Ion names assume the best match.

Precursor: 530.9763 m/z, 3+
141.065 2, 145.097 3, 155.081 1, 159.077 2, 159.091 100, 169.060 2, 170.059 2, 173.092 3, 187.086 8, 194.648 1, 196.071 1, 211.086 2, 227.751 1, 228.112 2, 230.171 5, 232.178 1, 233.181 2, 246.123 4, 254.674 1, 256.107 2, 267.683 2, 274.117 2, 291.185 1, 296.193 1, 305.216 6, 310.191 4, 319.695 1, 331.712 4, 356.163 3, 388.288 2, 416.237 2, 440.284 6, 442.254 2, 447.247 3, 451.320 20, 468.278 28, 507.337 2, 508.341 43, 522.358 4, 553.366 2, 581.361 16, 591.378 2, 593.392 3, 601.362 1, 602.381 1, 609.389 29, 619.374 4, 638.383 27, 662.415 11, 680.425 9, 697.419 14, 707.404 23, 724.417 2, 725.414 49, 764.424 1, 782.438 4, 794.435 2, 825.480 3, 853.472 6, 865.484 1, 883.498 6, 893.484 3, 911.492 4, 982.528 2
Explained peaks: 451.320 y1 +K[TMTpro] | 508.341 y2 +G | 254.674 y2^2 | 609.389 y3 +T | 680.425 y4 +A | 468.278 b1 +[TMTpro]-Y | 581.361 b2 +L | 638.383 b3 +G | 725.414 b4 +S | 911.492 b5 +W | 982.528 b6 +A | 591.378 y3-18 | 296.193 y3-18^2 | 662.415 y4-18 | 331.712 y4-18^2 | 707.404 b4-18 | 893.484 b5-18 | 440.284 a1 | 553.366 a2 | 697.419 a4 | 883.498 a5 | 141.065 int. TG-18 | 145.097 int. AT-28 | 155.081 int. AT-18 | 159.077 int. TG | 173.092 int. AT | 246.123 int. SW-28 | 256.107 int. SW-18 | 274.117 int. SW | 159.091 Imm-W | 305.216 cleaved tag
Peptide call: [TMTpro]-YLGSWATGK[TMTpro], probability 99%
Modified residues: a TMTpro tag on the N-terminus and a TMTpro tag on K9
Elemental formula: C62[13C]14H117N13[15N]4O19
Mass error: +0.5 ppm
Intensity explained: 84%
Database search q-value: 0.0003
Protein match: ADP-ribosylation factor-binding protein GGA2 (GGA2, Q9UJY4)
Position in protein: 118-126
Taxon: Homo sapiens
Measured neutral mass: 1589.907 Da
Order taken from the database: none

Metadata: The sample derives from Homo sapiens. Sample conditions: material: cells. The proteins were cleaved with trypsin. Fragmented by HCD.